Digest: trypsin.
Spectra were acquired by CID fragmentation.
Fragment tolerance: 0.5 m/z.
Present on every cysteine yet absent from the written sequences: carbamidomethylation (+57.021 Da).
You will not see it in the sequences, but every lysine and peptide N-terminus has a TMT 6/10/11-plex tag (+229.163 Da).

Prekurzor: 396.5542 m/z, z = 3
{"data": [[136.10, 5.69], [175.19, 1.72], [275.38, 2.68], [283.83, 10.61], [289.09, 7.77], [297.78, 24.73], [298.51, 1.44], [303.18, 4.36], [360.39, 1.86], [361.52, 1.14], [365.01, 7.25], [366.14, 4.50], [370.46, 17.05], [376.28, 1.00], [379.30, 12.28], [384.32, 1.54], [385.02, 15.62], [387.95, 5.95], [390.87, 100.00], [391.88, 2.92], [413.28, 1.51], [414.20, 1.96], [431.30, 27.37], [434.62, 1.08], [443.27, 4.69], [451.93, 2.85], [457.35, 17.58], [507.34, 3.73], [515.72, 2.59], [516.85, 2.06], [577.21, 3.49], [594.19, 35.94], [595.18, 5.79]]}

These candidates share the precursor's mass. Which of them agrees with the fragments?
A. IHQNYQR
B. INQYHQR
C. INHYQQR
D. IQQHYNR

It is C, INHYQQR. b and y ions with a match: 5 for A, 6 for B, 10 for C and 4 for D.

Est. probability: 99%
Peak labels: 303.18 = y2, 431.30 = y3, 457.35 = b2, 379.30 = b4++, 443.27 = b5++, 507.34 = b6++, 370.46 = b4-H2O++, 297.78 = y4++ or b3++, 594.19 = y4 or b3, 390.87 = precursor-H2O+++, 136.10 = immonium Y